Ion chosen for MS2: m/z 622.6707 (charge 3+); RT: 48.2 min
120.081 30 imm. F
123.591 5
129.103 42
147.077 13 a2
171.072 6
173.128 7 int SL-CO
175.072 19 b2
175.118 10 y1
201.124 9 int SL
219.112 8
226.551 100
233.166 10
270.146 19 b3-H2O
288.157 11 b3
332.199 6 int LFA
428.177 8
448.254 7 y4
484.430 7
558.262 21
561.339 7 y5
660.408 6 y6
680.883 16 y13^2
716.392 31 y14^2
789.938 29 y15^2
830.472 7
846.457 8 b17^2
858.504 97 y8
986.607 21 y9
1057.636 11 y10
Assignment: SSLFASDTAKPTVIATTR
Est. probability: 0.99
Also possible: nothing close
Mods: none
Formula: C81H136N22O28
Monoisotopic mass: 1864.9894 Da
Error: +0.4 ppm
Share of listed intensity explained: 63%
Measured neutral mass: 1864.990 Da
Order not fixed by the main ion series: S6-T8, P11-T12, A15-T17

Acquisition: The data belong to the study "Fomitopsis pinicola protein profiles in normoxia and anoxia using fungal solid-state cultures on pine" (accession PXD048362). The sample is from Fomitopsis pinicola. Digestion: trypsin. What were the spectra measured on? Orbitrap Exploris 480.